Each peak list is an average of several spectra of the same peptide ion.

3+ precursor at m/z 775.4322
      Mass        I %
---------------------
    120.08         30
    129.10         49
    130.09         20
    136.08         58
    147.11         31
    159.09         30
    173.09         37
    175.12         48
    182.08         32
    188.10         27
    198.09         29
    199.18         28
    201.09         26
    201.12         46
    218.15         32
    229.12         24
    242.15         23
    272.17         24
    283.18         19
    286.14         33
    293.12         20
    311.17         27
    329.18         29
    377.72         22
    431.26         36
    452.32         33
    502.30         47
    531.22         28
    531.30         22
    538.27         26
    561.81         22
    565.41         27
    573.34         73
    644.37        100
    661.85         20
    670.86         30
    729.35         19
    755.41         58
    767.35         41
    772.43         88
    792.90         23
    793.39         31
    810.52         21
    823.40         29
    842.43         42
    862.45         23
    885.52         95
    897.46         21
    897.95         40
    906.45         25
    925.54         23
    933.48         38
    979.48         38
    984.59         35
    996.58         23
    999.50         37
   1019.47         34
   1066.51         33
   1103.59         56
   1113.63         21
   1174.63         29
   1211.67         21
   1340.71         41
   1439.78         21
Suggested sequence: KPLIISGTN(+0.98)AGSAEVIQAAANVAK (prob. 0.99)
Mods: deamidation on N9
Calculated mass: 2323.2747 Da
Order not fixed by the main ion series: K1-I4, S6-T8, G11-A13, N21-V22
What each peak is: y1 = 147.11 | y2 = 218.15 | y4 = 431.26 | y5 = 502.30 | y6 = 573.34 | y7 = 644.37 | y8 = 772.43 | y9 = 885.52 | y10 = 984.59 | y11 = 1113.63 | b4 = 452.32 | b5 = 565.41 | b8 = 810.52 | b9 = 925.54 | b10 = 996.58 | b13 = 1211.67 | b14 = 1340.71 | b14^2+ = 670.86 | b15 = 1439.78 | y1-18 = 129.10 | y1-17 = 130.09 | y2-17 = 201.12 | y8-17 = 755.41 | b12-18^2+ = 561.81 | b14-18^2+ = 661.85 | internal-AE-28 = 173.09 | internal-AE = 201.09 | internal-EV = 229.12 | internal-IQ = 242.15

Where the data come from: Sample from Escherichia coli. MS/MS fragmentation: HCD.